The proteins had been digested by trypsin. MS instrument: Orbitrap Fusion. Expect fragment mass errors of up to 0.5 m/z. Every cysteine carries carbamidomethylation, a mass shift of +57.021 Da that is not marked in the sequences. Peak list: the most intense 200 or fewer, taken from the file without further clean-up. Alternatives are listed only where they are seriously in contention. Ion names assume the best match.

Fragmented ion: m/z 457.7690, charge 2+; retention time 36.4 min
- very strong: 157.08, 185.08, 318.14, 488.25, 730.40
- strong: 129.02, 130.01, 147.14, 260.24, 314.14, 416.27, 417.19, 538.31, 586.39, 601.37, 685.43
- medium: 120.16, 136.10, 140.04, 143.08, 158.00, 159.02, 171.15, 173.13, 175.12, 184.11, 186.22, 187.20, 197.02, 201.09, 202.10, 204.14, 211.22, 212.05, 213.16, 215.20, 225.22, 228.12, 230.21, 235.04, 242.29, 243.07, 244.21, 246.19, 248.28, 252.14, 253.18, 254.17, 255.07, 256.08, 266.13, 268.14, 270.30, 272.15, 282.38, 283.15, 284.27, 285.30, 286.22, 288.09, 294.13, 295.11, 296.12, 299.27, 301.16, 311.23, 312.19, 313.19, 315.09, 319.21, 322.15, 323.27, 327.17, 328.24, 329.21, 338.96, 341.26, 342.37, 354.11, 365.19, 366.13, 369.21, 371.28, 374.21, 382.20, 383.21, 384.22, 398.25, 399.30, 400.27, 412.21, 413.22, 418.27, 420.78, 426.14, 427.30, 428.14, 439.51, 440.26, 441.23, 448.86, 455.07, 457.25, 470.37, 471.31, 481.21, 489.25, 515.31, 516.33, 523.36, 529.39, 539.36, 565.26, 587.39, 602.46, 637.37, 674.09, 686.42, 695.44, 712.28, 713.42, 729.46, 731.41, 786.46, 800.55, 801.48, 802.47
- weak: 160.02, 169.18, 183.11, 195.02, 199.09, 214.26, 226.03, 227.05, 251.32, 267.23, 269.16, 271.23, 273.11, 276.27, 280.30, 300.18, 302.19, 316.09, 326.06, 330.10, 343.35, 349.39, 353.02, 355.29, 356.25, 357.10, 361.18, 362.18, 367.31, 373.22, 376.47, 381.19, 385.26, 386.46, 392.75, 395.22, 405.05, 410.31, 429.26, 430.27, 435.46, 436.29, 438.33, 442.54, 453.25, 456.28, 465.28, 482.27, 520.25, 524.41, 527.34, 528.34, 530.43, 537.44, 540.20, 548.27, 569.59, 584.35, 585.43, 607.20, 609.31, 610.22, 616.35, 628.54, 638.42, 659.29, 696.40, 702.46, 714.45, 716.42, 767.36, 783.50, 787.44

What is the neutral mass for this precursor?
Taking the proton mass 1.00728 off the m/z and then multiplying by 2 gives 913.523 Da.

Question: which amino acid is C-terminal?
Lysine, written K.

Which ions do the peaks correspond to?
157.08 = a2 | 488.25 = y5 | 730.40 = y7 | 185.08 = b2 | 318.14 = y3 | 601.37 = y6 | 417.19 = y4 | 314.14 = b3 | 147.14 = y1 | 301.16 = y3-NH3 or y6²⁺ | 448.86 = p-H2O²⁺ | 731.41 = y7 iso1 | 489.25 = y5 iso1 | 204.14 = y2 | 602.46 = y6 iso1 | 296.12 = b3-H2O | 418.27 = y4 iso1 | 427.30 = b4

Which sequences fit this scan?
ALELAVNGK (0.99)